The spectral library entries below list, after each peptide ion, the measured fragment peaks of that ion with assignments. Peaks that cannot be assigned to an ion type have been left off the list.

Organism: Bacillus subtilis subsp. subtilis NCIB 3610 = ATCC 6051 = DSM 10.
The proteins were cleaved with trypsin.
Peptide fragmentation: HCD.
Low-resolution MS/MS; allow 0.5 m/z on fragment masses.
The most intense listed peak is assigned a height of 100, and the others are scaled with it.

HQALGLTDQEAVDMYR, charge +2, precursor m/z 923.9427
248.1 15 b2-18
249.1 49 b2-17
266.1 100 b2
319.2 41 b3-18
337.1 37 b3
422.2 9 a4
432.2 2 b4-18
450.2 25 b4
469.2 57 y3
470.1 8 y3 isotope
507.4 11 b5
567.2 7 y4-17
584.2 16 y4
585.3 3 y4 isotope
592.2 6 a6
620.3 10 b6
621.3 3 b6 isotope
683.1 7 y5
684.1 2 y5 isotope
703.3 2 b7-18
721.4 3 b7
754.2 19 y6
755.3 3 y6 isotope
836.3 6 b8
883.3 10 y7
884.4 2 y7 isotope
964.4 2 b9
993.4 4 y8-18
994.3 10 y8-17
995.3 3 y8-17 isotope
1011.4 42 y8
1012.5 8 y8 isotope
1126.4 14 y9
1127.4 7 y9 isotope
1164.5 3 b11
Certainty: high, 99%

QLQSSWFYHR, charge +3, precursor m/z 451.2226
214.1 18 a2
224.1 20 b2-18
242.2 10 b2
312.0 64 y2
352.2 45 b3-18
404.9 20 y5^2
445.4 19 p-18^3
448.3 74 y6^2
475.2 100 y3
476.3 18 y3 isotope
526.2 17 b5-18
622.2 96 y4
623.2 28 y4 isotope
808.3 22 y5
809.4 11 y5 isotope
895.3 18 y6
896.5 11 y6 isotope
982.4 10 y7
Certainty: high, 99%

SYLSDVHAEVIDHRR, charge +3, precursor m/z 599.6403
223.1 100 a2
234.8 19 y3^2
251.1 27 b2
364.2 3 b3
454.2 10 y7-17^2 or y7-18^2
468.3 23 y3
469.2 8 y3 isotope
567.1 20 y9^2
616.7 25 y10^2
673.9 9 y11^2
717.8 52 y12^2
774.2 54 y13^2
Certainty: high, 99%